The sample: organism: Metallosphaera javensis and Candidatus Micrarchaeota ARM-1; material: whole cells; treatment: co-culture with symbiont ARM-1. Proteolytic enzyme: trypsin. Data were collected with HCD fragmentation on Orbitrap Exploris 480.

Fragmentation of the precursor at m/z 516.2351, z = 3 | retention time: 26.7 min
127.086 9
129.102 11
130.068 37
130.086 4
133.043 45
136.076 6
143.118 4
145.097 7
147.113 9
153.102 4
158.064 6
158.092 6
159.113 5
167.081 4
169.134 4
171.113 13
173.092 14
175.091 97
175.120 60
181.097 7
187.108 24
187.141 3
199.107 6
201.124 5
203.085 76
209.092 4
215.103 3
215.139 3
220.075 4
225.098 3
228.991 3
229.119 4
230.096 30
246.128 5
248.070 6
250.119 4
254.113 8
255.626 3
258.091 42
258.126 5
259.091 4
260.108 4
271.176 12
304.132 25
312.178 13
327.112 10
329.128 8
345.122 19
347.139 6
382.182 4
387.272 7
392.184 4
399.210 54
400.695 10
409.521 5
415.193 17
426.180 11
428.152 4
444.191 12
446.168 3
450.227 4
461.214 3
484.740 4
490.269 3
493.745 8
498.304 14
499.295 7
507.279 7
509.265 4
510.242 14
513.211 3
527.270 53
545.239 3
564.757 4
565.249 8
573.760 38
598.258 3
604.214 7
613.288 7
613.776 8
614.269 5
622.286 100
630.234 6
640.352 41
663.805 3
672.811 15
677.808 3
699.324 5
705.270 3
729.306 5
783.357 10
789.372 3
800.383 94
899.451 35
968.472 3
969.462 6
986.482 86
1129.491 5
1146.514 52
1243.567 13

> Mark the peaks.
imm C(cam) (133.04) | int. AT-CO (145.10) | y1-NH3+ (158.09) | int. SV-CO (159.11) | int. TP-CO (171.11) | int. AT (173.09) | a2+ (175.09) | y1+ (175.12) | int. TP-H2O (181.10) | int. SV (187.11) | int. TP (199.11) | b2+ (203.09) | int. C(cam)S-CO (220.08) | int. SH (225.10) | int. PC(cam)-CO (230.10) | int. C(cam)S (248.07) | y4-NH3++ (255.63) | int. PC(cam) (258.09) | int. VC(cam) (260.11) | b3+ (304.13) | y2+ (312.18) | int. PC(cam)S-H2O (327.11) | int. C(cam)SV-H2O (329.13) | int. PC(cam)S (345.12) | int. C(cam)SV (347.14) | y3-NH3+ (382.18) | y6-NH3++ (392.18) | y3+ (399.21) | y6++ (400.70) | y10+++ (415.19) | int. PC(cam)SV (444.19) | int. TPC(cam)S (446.17) | y7++ (450.23) | y8-H2O++ (484.74) | y8++ (493.75) | y4-NH3+ (510.24) | y4+ (527.27) | y9-H2O++ (564.76) | y9-NH3++ (565.25) | y9++ (573.76) | y10-NH3++ (613.78) | y10++ (622.29) | b6-H2O+ (630.23) | y5+ (640.35) | y11-H2O++ (663.81) | y11++ (672.81) | y12-H2O++ (699.32) | b7-H2O+ (729.31) | y6-NH3+ (783.36) | y6+ (800.38) | y7+ (899.45) | y8-H2O+ (968.47) | y8-NH3+ (969.46) | y8+ (986.48) | y9-NH3+ (1129.49) | y9+ (1146.51) | y10+ (1243.57)

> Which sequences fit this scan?
MATPC(cam)SVC(cam)LQSHR, confident